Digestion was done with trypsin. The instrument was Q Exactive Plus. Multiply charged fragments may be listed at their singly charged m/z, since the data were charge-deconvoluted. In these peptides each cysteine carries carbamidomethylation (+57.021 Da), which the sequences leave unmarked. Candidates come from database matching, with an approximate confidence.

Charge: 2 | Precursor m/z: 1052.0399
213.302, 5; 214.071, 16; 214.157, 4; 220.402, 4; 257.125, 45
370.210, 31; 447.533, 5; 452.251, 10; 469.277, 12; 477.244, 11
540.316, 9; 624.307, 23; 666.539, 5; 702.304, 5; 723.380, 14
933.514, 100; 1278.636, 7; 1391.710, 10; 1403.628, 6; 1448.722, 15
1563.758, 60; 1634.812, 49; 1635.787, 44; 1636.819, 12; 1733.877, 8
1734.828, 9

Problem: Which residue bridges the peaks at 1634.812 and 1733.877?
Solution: Observed 99.065, residue mass 99.068, matched to valine (V).

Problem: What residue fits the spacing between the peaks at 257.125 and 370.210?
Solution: For a gap of 113.085, the match is leucine or isoleucine (L/I), with residue mass 113.084.

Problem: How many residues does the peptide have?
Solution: The peptide has 20 residues.

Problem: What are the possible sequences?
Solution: GAQLVADGLETDPIVFTSNR (prob. 99%)

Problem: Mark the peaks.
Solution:
477.24 y4
624.31 y5
723.38 y6
933.51 y8
1278.64 y11
1391.71 y12
1448.72 y13
1563.76 y14
1634.81 y15
1733.88 y16
257.13 b3
370.21 b4
469.28 b5
540.32 b6
452.25 b5-17

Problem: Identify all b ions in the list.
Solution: b3, b4, b5 and b6.

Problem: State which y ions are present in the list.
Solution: y4, y5, y6, y8, y11, y12, y13, y14, y15 and y16.